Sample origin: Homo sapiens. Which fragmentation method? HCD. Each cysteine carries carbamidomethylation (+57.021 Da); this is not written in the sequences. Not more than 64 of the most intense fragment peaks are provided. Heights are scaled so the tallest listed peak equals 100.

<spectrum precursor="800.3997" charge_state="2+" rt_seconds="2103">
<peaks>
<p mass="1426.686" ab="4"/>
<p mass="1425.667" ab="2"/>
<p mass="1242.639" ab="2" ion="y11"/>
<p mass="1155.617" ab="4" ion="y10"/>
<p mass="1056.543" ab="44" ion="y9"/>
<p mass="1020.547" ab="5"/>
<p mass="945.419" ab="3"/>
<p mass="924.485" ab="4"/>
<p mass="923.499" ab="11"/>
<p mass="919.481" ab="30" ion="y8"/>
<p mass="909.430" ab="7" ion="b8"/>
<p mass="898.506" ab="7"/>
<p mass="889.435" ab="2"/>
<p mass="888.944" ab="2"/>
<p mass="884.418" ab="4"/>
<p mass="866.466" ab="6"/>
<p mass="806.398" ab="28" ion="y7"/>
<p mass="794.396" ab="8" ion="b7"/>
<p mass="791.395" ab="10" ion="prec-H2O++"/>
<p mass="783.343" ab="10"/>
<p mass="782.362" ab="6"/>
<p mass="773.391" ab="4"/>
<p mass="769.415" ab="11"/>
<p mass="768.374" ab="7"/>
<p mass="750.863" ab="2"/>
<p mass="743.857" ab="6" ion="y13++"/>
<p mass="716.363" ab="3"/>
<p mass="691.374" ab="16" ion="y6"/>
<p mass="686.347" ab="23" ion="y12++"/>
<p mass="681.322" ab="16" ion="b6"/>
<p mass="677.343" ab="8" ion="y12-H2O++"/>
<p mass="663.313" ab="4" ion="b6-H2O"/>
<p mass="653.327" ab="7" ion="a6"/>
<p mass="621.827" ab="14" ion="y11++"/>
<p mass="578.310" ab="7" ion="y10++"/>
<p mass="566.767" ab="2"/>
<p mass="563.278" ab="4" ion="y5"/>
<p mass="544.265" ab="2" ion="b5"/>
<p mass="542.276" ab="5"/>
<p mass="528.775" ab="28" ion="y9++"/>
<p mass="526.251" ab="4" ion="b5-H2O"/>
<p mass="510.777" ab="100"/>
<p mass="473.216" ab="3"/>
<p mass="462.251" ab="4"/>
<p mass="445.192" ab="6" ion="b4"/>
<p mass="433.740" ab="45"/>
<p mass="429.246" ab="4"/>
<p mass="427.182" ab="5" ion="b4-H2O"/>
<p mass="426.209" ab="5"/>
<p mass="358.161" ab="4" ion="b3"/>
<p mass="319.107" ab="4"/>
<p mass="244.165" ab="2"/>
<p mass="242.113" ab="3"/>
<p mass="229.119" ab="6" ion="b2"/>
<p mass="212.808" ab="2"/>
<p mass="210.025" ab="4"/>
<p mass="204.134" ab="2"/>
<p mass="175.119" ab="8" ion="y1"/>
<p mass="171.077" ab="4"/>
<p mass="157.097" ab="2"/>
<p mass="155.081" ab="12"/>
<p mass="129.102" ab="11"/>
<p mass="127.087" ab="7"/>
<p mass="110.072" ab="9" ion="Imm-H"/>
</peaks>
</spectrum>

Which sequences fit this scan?
LN[+0.9840]ESVHIDKETASR 99%

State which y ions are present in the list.
y1, y5, y6, y7, y8, y9, y10, y11, y12 and y13.